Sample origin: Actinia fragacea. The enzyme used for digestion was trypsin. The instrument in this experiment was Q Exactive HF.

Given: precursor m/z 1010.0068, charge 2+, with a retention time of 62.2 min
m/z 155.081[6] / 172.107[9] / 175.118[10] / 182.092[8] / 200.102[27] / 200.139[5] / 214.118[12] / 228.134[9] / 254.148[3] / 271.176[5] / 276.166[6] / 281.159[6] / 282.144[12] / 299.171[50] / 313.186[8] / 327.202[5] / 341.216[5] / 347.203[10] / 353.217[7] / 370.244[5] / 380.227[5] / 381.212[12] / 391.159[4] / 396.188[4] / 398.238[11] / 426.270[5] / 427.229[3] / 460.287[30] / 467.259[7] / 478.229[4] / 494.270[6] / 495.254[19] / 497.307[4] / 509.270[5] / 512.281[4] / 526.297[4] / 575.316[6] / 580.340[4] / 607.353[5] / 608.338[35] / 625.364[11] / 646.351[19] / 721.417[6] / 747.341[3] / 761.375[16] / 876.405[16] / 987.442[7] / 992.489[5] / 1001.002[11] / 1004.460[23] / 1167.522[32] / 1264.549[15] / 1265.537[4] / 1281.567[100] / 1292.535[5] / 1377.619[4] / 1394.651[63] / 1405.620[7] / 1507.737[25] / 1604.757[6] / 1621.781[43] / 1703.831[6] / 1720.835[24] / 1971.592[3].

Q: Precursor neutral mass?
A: Computed: 2017.999 Da. Method: (m/z − 1.00728) × 2.

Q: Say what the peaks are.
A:
175.118: y1
276.166: y2
347.203: y3
460.287: y4
575.316: y5
646.351: y6
761.375: y7
876.405: y8
1004.460: y9
1167.522: y10
1281.567: y11
1394.651: y12
1507.737: y13
1621.781: y14
1720.835: y15
200.102: b2
299.171: b3
398.238: b4
512.281: b5
625.364: b6
987.442: y9-NH3
1264.549: y11-NH3
1377.619: y12-NH3
1604.757: y14-NH3
1703.831: y15-NH3
182.092: b2-H2O
281.159: b3-H2O
282.144: b3-NH3
380.227: b4-H2O
381.212: b4-NH3
494.270: b5-H2O
495.254: b5-NH3
607.353: b6-H2O
608.338: b6-NH3
721.417: b7-NH3
172.107: a2
271.176: a3
370.244: a4
1001.002: precursor-H2O^2+
200.139: internal-NL-CO
214.118: internal-VN
228.134: internal-NL
313.186: internal-VVN
327.202: internal-VNL
341.216: internal-NLI
426.270: internal-VVNL

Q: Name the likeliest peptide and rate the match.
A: QAVVNLINYQDDADLATR
Assignment confidence: secure, 99%

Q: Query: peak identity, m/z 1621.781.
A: Identity of m/z 1621.781: y14 - the last 14 residues (NLINYQDDADLATR), charge 1+.